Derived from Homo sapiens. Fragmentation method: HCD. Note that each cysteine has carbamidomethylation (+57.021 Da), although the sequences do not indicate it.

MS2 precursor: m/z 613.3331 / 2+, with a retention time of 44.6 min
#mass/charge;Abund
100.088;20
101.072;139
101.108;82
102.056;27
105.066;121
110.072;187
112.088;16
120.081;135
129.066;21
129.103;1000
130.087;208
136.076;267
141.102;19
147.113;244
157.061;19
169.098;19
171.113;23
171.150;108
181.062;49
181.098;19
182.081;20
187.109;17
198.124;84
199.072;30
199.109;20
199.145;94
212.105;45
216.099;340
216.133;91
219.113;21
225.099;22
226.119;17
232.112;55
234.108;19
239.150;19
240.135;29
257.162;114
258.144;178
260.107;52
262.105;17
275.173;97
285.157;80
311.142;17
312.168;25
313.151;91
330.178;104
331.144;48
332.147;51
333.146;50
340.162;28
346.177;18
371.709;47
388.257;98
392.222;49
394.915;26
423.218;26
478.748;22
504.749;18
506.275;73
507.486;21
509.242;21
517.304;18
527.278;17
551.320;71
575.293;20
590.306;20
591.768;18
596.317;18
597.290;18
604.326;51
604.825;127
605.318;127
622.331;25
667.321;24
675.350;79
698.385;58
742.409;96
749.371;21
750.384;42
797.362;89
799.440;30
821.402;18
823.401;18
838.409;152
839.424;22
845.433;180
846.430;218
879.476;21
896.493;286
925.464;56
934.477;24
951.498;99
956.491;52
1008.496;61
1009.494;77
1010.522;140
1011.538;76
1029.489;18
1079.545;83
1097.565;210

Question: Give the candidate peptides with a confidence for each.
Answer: KSNPTFYLQK [0.99]

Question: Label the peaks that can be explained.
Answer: 147.11 [y1] | 275.17 [y2] | 388.26 [y3] | 551.32 [y4] | 698.39 [y5] | 799.44 [y6] | 896.49 [y7] | 1010.52 [y8] | 1097.57 [y9] | 216.13 [b2] | 330.18 [b3] | 675.35 [b6] | 838.41 [b7] | 951.50 [b8] | 1079.55 [b9] | 129.10 [y1-H2O] | 130.09 [y1-NH3] | 257.16 [y2-H2O] | 258.14 [y2-NH3] | 879.48 [y7-NH3] | 198.12 [b2-H2O] | 199.11 [b2-NH3] | 312.17 [b3-H2O] | 313.15 [b3-NH3] | 934.48 [b8-NH3] | 101.11 [a1] | 604.33 [precursor-H2O^2] | 604.83 [precursor-NH3^2] | 212.11 [internal NP] | 311.14 [internal FY] | 346.18 [internal PTF] | 509.24 [internal PTFY] | 750.38 [internal PTFYLQ] | 101.07 [imm(Q)] | 120.08 [imm(F)] | 136.08 [imm(Y)]